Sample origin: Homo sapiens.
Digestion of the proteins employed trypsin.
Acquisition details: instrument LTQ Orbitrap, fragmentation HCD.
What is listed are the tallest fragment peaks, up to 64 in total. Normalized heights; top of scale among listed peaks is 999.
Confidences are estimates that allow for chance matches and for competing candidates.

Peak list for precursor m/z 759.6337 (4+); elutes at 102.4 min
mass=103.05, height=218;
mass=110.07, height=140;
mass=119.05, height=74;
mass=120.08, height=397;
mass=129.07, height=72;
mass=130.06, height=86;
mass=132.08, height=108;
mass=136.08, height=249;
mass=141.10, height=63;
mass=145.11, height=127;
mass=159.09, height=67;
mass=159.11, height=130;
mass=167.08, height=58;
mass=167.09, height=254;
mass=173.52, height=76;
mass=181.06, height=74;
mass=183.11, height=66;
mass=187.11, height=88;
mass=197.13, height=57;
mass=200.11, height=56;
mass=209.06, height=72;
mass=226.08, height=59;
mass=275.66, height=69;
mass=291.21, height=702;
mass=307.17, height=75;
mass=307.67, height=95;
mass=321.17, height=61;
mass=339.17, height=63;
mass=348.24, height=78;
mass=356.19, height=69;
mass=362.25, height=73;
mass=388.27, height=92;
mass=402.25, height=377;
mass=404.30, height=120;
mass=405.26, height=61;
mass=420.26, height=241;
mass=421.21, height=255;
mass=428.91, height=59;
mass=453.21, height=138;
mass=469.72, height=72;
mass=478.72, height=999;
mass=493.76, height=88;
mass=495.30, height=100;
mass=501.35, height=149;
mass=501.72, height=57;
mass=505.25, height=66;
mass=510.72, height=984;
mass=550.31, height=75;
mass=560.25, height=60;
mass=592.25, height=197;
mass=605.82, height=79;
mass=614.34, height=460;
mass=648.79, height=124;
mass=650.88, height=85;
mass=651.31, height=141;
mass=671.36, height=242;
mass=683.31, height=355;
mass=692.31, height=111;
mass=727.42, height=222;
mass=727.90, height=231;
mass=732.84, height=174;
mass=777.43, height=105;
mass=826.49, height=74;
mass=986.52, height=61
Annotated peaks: 291.21: y1 | 420.26: y2 | 614.34: y3 | 307.67: y3^2 | 727.42: y4 | 826.49: y5 | 986.52: y6 | 493.76: y6^2 | 550.31: y7^2 | 671.36: y9^2 | 727.90: y10^2 | 777.43: y11^2 | 453.21: b6^2 | 510.72: b7^2 | 592.25: b8^2 | 648.79: b9^2 | 692.31: b10^2 | 402.25: y2-18 | 605.82: y8-17^2 | 501.72: b7-18^2 | 683.31: b10-18^2 | 732.84: b11-18^2 | 159.11: internal-SV-28 | 187.11: internal-SV | 356.19: internal-LNQ | 110.07: imm. H | 136.08: imm. Y | 145.11: tag ion
Peptide: [iTRAQ4plex]-RM[Oxidation]PC[Carbamidomethyl]AEDYLSVVLNQLC[Carbamidomethyl]VLH[Carbamidomethyl]EK[iTRAQ4plex] - 45%; else [iTRAQ4plex]-RMP[Oxidation]C[Carbamidomethyl]AEDYLSVVLNQLC[Carbamidomethyl]VLH[Carbamidomethyl]EK[iTRAQ4plex] - 25%
The peaks do not settle the modification site.